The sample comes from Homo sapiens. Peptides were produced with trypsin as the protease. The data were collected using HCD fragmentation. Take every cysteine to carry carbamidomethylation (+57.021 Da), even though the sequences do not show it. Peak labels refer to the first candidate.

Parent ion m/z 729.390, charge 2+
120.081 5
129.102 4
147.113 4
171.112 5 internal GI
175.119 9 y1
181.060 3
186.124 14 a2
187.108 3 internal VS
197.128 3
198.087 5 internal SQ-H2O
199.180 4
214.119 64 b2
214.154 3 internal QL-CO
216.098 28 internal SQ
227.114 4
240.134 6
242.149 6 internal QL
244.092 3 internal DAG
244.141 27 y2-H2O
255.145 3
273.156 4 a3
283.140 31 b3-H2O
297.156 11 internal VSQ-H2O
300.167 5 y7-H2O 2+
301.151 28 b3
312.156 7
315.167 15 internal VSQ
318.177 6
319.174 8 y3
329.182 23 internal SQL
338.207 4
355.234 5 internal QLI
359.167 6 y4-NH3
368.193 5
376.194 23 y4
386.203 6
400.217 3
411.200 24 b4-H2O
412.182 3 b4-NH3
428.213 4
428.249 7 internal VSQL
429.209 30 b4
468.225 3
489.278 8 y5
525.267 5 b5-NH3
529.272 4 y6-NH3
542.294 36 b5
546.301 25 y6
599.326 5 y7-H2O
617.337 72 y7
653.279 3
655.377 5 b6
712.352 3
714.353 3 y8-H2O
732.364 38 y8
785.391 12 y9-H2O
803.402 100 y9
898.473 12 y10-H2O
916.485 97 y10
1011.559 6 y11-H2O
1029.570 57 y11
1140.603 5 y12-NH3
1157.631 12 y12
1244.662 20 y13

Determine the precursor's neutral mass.
A neutral mass of 1456.765 Da follows from (m/z − 1.00728) × 2.

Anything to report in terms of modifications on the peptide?
Yes, carbamylation on the N-terminus.

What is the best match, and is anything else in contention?
[Carbamyl]-AVSQLIADAGIGGSR (99%)

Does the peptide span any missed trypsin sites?
No site was missed.